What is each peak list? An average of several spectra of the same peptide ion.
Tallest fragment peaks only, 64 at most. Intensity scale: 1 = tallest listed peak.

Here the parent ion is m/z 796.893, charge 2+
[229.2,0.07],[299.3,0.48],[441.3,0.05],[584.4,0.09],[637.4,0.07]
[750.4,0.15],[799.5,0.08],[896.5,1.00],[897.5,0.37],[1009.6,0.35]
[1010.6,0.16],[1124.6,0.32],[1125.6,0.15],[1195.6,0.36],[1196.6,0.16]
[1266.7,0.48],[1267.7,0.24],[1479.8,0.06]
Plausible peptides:
- IGGVAADLPYGWMDK | high
Elemental formula: C73H109N17O21S | Theoretical neutral mass: 1591.7705 Da | Intensity explained: 94% | From protein: NAD(P)H-quinone oxidoreductase subunit H, chloroplastic (ndhH, P25709) | Protein positions: 160-174 | Organism: Zea mays
Peak identities: 299.3 a4; 441.3 a6; 584.4 b7; 799.5 y6; 896.5 y7; 897.5 y7 iso1; 1009.6 y8; 1010.6 y8 iso1; 1124.6 y9; 1125.6 y9 iso1; 1195.6 y10; 1196.6 y10 iso1; 1266.7 y11; 1267.7 y11 iso1; 1479.8 y14

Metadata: The sample was taken from Zea mays. Fragmentation used: HCD. Fragment tolerance: 0.5 m/z.